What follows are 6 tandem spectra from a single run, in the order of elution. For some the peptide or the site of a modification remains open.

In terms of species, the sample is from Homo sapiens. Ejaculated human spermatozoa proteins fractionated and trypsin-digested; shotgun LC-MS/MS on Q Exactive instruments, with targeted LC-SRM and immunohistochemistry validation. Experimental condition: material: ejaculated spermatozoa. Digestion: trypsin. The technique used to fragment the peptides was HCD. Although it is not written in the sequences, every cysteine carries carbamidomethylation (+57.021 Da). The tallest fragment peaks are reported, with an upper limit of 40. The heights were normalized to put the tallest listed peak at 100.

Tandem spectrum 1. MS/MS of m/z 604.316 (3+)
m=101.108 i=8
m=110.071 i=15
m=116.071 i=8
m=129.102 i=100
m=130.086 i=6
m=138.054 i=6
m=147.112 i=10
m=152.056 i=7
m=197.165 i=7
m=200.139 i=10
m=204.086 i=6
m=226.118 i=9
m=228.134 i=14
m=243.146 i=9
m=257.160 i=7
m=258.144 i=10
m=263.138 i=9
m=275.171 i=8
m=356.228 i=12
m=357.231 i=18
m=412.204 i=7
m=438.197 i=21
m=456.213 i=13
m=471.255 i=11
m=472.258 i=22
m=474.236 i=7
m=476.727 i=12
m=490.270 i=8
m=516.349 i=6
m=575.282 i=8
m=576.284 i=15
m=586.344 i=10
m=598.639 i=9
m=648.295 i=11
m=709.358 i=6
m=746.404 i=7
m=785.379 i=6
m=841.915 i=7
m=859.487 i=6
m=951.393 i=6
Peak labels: 147.11 = y1 +K; 275.17 = y2 +Q; 516.35 = y4 +IK; 746.40 = y6 +N(+0.98)D; 859.49 = y7 +L; 785.38 = y13++; 841.92 = y14++ +L; 356.23 = b3 +KLN; 471.26 = b4 +D; 709.36 = b6 +TH; 412.20 = b7++ +N; 476.73 = b8++ +E; 648.30 = b11++ +LN(+0.98)D; 129.10 = y1-H2O; 130.09 = y1-NH3; 257.16 = y2-H2O; 258.14 = y2-NH3; 101.11 = a1; 598.64 = prec-NH3+++; 110.07 = imm H
Possible identities:
#1 KLNDTHNELN(+0.98)DIKQK (confidence 99%)

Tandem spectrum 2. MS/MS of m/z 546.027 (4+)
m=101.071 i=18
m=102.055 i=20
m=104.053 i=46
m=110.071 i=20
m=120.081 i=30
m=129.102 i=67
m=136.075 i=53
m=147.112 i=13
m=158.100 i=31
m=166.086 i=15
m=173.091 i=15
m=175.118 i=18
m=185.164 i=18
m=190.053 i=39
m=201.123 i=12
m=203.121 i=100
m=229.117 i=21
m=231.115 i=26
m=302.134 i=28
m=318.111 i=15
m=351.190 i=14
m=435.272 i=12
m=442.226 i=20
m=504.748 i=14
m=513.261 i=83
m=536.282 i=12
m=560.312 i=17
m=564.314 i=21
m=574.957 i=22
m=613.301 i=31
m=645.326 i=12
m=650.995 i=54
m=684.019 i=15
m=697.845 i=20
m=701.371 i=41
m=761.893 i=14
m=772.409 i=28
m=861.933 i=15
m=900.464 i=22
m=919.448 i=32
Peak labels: 147.11 = y1 +K; 560.31 = y4 +QRE; 697.85 = y11++; 761.89 = y12++ +K; 861.93 = y14++ +AE; 574.96 = y14+++; 919.45 = y15++ +D; 613.30 = y15+++; 651.00 = y16+++ +L; 684.02 = y17+++ +V; 231.12 = b2 +MV; 129.10 = y1-H2O; 203.12 = a2; 201.12 = int(LD-CO); 229.12 = int(LD); 101.07 = imm Q; 102.06 = imm E; 104.05 = imm M; 136.08 = imm Y
Possible identities:
#1 MVLDAEKYKAEDEVQREK (confidence 90%)

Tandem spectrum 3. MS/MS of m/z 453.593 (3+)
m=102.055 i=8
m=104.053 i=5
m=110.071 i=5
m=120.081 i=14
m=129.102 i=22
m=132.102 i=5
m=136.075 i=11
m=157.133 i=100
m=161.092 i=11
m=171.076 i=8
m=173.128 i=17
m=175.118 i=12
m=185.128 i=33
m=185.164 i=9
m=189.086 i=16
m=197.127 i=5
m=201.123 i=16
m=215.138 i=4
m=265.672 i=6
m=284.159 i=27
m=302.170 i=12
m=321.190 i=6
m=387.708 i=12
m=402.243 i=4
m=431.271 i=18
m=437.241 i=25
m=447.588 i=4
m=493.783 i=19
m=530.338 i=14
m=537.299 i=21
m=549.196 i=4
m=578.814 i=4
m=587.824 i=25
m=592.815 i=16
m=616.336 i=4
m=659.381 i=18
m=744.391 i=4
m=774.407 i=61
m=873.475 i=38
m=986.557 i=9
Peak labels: 175.12 = y1 +R; 431.27 = y3 +KQ; 530.34 = y4 +V; 265.67 = y4++; 659.38 = y5 +E; 774.41 = y6 +D; 387.71 = y6++; 873.48 = y7 +V; 437.24 = y7++; 986.56 = y8 +L; 493.78 = y8++; 537.30 = y9++ +S; 587.82 = y10++ +T; 185.13 = b2 +AL; 321.19 = y5-H2O++; 578.81 = y10-H2O++; 157.13 = a2; 447.59 = prec-H2O+++; 161.09 = int(TS-CO); 171.08 = int(TS-H2O); 173.13 = int(SL-CO); 189.09 = int(TS); 197.13 = int(LT-H2O); 201.12 = int(SL); 215.14 = int(LT); 284.16 = int(LTS-H2O); 302.17 = int(LTS); 102.06 = imm E
Possible identities:
#1 ALTSLVDEVKQR (confidence 99%)

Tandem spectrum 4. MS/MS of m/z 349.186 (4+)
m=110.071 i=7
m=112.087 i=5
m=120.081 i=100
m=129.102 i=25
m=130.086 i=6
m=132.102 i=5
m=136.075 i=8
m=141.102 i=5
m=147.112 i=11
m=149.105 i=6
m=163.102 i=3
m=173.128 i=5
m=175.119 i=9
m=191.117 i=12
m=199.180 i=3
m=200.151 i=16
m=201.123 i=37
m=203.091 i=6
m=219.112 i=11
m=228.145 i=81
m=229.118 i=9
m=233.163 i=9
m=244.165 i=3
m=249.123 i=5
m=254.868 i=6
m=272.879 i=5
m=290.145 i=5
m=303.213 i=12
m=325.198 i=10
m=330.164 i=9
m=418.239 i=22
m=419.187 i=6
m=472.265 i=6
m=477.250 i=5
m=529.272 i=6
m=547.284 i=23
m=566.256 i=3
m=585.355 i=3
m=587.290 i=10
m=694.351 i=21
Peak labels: 147.11 = y1 +K; 303.21 = y2 +R; 418.24 = y3 +N(+0.98); 547.28 = y4 +E; 694.35 = y5 +F; 228.15 = b2 +RA; 325.20 = b3 +P; 163.10 = b3++; 472.27 = b4 +F; 587.29 = b5 +D; 129.10 = y1-H2O; 130.09 = y1-NH3; 529.27 = y4-H2O; 200.15 = a2; 201.12 = int(DL-CO); 229.12 = int(DL); 112.09 = imm R-NH3; 120.08 = imm F
Possible identities:
#1 RAPFDLFEN(+0.98)RK (confidence 99%)

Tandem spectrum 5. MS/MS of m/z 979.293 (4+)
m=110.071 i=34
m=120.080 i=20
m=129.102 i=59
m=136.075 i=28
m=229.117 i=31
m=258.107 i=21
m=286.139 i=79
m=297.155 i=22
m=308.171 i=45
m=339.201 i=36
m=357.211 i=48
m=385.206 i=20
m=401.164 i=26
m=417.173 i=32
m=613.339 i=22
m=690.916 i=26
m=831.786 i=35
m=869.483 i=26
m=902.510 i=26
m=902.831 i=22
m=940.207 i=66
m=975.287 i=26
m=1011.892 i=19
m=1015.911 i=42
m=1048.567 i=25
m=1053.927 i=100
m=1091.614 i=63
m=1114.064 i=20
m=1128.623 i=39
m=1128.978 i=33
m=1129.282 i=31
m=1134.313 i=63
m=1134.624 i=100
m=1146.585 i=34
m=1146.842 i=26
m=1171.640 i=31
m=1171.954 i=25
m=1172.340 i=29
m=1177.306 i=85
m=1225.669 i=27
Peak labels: 690.92 = y12++; 831.79 = y22+++; 869.48 = y23+++ +I; 902.51 = y24+++ +V; 940.21 = y25+++ +L; 1015.91 = y27+++ +NI; 1053.93 = y28+++ +N; 1091.61 = y29+++ +L; 1134.31 = y30+++ +Q; 1177.31 = y31+++ +E; 229.12 = b2 +ID; 286.14 = b3 +G; 385.21 = b4 +V; 129.10 = y1-H2O; 357.21 = y3-H2O; 258.11 = int(EQ); 401.16 = int(DGVE)
Possible identities:
#1 IDGVEQLNNILVIGMTNRPDLIDEALLRPGRLEVK (confidence 90%)

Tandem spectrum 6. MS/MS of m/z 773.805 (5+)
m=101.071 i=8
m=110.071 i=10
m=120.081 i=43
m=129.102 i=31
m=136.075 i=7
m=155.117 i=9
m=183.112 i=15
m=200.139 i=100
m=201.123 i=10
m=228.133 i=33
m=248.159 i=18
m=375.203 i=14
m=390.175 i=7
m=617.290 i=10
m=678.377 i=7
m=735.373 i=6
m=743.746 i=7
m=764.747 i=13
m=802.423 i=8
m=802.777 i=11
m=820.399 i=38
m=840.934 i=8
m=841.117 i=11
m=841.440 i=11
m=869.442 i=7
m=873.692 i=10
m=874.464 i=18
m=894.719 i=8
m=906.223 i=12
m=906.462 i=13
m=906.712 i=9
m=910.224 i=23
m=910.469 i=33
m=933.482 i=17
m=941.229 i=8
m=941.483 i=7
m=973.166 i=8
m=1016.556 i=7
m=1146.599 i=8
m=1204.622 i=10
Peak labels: 248.16 = y2 +TK; 820.40 = y7; 933.48 = y8 +I; 1204.62 = y11 +SAL; 1146.60 = y20++; 764.75 = y20+++; 874.46 = y23+++ +TDI; 228.13 = b2 +NL; 375.20 = b3 +F; 129.10 = y1-H2O; 200.14 = a2; 390.18 = int(FNQ); 101.07 = imm Q; 120.08 = imm F
Possible identities:
#1 NLFNQWKQNATDIMEAM(+15.99)LKRLVSALIGEEKETK (confidence 65%)
#2 NLFNQWKQNATDIM(+15.99)EAMLKRLVSALIGEEKETK (confidence 20%)